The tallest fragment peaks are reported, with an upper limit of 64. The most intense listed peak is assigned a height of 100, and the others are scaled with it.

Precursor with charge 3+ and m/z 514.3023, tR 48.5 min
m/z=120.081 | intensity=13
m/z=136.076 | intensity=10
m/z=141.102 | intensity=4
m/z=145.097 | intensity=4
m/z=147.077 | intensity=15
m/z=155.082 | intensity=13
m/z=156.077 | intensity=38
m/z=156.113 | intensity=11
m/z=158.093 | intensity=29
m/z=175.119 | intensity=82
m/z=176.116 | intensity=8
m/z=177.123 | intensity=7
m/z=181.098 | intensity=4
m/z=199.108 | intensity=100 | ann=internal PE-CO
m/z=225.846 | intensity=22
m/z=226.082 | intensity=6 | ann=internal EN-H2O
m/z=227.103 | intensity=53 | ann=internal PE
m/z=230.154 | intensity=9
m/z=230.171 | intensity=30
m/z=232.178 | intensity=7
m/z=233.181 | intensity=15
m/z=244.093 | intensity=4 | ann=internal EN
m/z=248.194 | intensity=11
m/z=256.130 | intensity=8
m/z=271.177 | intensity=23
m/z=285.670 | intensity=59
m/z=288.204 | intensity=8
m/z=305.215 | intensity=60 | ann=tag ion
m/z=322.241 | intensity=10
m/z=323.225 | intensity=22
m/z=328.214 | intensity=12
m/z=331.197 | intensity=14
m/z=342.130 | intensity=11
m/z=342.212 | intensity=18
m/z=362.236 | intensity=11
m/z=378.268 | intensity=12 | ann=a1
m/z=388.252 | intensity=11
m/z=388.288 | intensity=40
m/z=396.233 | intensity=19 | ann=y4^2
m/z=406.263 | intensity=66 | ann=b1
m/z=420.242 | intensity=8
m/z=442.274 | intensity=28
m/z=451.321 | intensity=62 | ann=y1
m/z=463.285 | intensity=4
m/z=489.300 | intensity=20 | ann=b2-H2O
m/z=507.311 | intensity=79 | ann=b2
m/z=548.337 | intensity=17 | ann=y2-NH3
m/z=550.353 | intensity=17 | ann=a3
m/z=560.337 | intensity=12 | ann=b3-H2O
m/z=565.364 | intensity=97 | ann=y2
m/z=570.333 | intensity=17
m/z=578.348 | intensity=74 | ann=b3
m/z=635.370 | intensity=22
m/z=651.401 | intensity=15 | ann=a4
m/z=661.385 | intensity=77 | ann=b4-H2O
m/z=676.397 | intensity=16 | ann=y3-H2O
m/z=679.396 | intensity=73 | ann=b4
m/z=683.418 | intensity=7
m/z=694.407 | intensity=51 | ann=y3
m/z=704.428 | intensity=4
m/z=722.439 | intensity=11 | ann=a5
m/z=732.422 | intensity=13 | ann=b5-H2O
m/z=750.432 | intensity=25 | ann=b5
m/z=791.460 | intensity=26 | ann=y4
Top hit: [TMTpro]-TTATAPENK[TMTpro]
Posterior probability: 0.99
Formula: C54[13C]14H115N13[15N]4O22 | Backbone bonds with an ion: 8 of 8 | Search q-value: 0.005 | Order not fixed by the main ion series: none

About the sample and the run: The sample analysed here came from Rattus norvegicus. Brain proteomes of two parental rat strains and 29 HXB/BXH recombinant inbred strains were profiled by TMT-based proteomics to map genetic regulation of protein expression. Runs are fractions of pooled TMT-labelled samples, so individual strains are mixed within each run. Recorded for this sample: material: whole brain. Digestion enzyme: trypsin. Spectra from Orbitrap Fusion, fragmentation method HCD.